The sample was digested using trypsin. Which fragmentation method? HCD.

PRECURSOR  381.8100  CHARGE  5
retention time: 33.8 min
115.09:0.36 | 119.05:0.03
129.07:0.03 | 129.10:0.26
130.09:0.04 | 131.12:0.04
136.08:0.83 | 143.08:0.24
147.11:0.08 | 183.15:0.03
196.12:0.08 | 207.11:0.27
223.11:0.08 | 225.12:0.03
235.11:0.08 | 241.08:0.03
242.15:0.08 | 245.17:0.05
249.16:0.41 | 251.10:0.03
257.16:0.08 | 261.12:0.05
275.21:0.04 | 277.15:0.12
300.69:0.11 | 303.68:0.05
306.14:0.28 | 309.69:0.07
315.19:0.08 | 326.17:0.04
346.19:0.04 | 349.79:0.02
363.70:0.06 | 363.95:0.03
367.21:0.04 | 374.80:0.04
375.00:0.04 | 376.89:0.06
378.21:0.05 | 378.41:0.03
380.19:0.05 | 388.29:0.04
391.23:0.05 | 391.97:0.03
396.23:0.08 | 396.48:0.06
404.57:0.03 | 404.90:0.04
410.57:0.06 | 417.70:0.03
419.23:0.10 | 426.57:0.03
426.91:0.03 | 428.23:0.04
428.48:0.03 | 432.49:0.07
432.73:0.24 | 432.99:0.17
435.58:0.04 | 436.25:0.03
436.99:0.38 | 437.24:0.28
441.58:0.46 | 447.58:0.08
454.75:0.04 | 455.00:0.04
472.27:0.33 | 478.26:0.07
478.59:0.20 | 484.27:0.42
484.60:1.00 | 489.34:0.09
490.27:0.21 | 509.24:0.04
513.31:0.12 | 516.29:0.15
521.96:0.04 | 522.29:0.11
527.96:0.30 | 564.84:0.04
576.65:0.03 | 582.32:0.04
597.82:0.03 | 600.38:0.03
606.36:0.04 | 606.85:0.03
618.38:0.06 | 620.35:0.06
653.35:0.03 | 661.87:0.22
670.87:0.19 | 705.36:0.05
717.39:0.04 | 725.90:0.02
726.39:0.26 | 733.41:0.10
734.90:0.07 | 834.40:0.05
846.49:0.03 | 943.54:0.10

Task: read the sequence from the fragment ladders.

The 5+ precursor at m/z 381.8100 corresponds to a neutral mass of 1904.014 Da.

y fragments, read from the C-terminus, starting with one water and one proton (19.018):
y1 147.11: +128.09 = K
y2 275.21: +128.10 = K
y3 388.29: +113.08 = L/I
y4 489.34: +101.05 = T
y5 618.38: +129.04 = E
y6 733.41: +115.03 = D
y7 846.49: +113.08 = L/I
y8 943.54: +97.05 = P
From the last y ion to the whole peptide (MH+): 961.48 = a gap that this step does not resolve

b series, N-terminal end first, starting from the mass of a proton (1.007):
b2 143.08: +142.07 = maybe A + A
b3 306.14: +163.06 = Y
b4 419.23: +113.09 = L/I
b 834.40: +415.17 = a gap that this step does not resolve

Given the precursor mass, the b ion at 834.40 and the y ion at 943.54 break bonds that are 128.09 apart: K

The steps fix [142.07]YL[415.17]KPLDETLKK, where a mass stands for residues that they leave open. L stands for leucine or isoleucine, which have the same mass.

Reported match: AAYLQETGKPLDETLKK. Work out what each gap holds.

142.07: AA, 142.074 by calculation
415.17: QETG, 415.170 by calculation
Total: 1904.025 Da calculated, 1904.014 Da from the precursor.

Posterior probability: 99%
Peaks accounted for: 115.09 (a2) | 129.10 (y1-18) | 130.09 (y1-17) | 136.08 (imm Y) | 143.08 (b2) | 147.11 (y1) | 245.17 (y4^2) | 275.21 (y2) | 300.69 (y5-18^2) | 306.14 (b3) | 309.69 (y5^2) | 315.19 (y8^3) | 326.17 (int(PLD)) | 367.21 (y6^2) | 376.89 (y10^3) | 378.21 (p-18^5) | 378.41 (p-17^5) | 388.29 (y3) | 391.23 (a4) | 410.57 (y11^3) | 419.23 (b4) | 472.27 (y8^2) | 489.34 (y4) | 564.84 (y10^2) | 600.38 (y5-18) | 618.38 (y5) | 670.87 (y12-18^2) | 733.41 (y6) | 734.90 (y13-18^2) | 834.40 (b8) | 846.49 (y7) | 943.54 (y8)